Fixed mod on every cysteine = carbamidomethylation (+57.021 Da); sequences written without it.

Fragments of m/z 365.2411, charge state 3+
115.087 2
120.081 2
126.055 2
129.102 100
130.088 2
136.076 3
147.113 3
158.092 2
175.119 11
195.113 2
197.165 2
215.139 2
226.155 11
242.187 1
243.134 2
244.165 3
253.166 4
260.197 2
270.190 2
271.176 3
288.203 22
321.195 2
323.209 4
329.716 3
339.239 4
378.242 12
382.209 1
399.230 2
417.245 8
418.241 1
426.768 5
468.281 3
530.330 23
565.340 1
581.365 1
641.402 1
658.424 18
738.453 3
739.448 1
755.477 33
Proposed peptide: IKPPKIEIR
P(correct): 98%
PTMs: none | Elemental formula: C51H92N14O12 | Explained intensity: 57% | Backbone bonds with an ion: 7 of 8 | Observed mass: 1092.701 Da | Stretches of unproven order: I1-K2
Explained peaks: 158.092 [y1-NH3+], 175.119 [y1+], 195.113 [internal PP], 215.139 [internal IE-CO], 226.155 [internal KP], 242.187 [b2+], 243.134 [internal IE], 270.190 [y2-H2O+], 271.176 [y2-NH3+], 288.203 [y2+], 323.209 [internal KPP], 329.716 [y5++], 339.239 [b3+], 378.242 [y6++], 417.245 [y3+], 426.768 [y7++], 468.281 [internal PKIE], 530.330 [y4+], 581.365 [internal PKIEI], 641.402 [y5-NH3+], 658.424 [y5+], 738.453 [y6-NH3+], 755.477 [y6+]

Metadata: Experimental condition: run type: standard. Fragmentation type: HCD. Source: synthetic peptides.